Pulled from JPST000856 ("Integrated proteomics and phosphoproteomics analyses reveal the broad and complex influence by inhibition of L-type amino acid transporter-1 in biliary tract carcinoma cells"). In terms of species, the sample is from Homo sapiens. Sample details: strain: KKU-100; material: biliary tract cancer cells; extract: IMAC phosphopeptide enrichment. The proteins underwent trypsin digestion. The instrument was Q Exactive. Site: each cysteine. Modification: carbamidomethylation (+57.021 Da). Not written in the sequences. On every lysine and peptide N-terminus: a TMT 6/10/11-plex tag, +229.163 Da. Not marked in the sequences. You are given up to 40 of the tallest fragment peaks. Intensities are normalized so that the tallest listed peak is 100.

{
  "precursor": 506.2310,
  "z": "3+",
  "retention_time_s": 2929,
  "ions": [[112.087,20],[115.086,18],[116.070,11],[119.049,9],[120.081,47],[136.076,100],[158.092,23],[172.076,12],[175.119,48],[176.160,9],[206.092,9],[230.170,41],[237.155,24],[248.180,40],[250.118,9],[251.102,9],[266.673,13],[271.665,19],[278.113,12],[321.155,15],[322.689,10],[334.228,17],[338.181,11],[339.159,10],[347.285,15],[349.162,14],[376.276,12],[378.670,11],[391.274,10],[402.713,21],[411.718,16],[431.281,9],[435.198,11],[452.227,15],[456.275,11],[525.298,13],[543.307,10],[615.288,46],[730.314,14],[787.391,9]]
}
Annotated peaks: 175.12: y1 +R; 338.18: y2 +Y; 452.23: y3 +N; 615.29: y4 +Y; 730.31: y5 +D; 237.16: b2²⁺ +SR; 158.09: y1-NH3; 321.16: y2-NH3; 435.20: y3-NH3; 456.28: b2-NH3; 271.67: b3-H3PO4²⁺; 402.71: b5-H3PO4²⁺; 250.12: internal-YN-CO; 278.11: internal-YN; 112.09: imm(R-NH3); 120.08: imm(F); 136.08: imm(Y); 230.17: intact tag
Top candidate: SRS(+79.97)FDYNYR (prob. 98%)
Mods: phosphorylation on S3; Error: +0.1 ppm; Backbone bonds with an ion: 6 of 8; Protein match: Serine/arginine-rich splicing factor 10 (SRSF10, O75494); Position in protein: 131-139; Observed mass: 1515.671 Da; Residues whose order the peaks leave open: S1-R2, S3-F4